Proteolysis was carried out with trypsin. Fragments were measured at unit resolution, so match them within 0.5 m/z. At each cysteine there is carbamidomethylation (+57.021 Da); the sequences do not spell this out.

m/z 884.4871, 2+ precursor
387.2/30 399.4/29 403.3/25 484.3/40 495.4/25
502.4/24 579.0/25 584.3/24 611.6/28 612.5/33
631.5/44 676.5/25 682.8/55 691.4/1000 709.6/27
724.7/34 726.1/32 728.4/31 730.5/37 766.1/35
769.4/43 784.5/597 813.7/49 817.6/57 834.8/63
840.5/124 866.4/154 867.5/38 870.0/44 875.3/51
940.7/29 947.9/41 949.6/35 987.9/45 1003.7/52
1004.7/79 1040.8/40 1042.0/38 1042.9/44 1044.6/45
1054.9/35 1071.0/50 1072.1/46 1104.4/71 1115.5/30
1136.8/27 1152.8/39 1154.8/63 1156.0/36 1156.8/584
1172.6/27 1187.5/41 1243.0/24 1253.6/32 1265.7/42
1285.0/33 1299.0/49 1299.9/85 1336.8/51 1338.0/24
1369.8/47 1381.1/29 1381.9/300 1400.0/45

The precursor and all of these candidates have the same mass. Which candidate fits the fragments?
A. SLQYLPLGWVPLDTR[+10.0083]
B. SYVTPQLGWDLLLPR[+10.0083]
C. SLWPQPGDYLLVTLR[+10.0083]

C fits best. Compare the matched b and y ions: 3 for A, 3 for B and 17 for C.

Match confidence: 0.99
Fragment assignments:
  691.4 b6-H2O or y12 2+
  784.5 y13 2+
  1156.8 y10
  1381.9 y12
  1369.8 b12
  1044.6 b9
  484.3 b4
  724.7 y6
  612.5 b5
  387.2 b3
  399.4 y3
  611.6 y5
  709.6 b6
  584.3 a5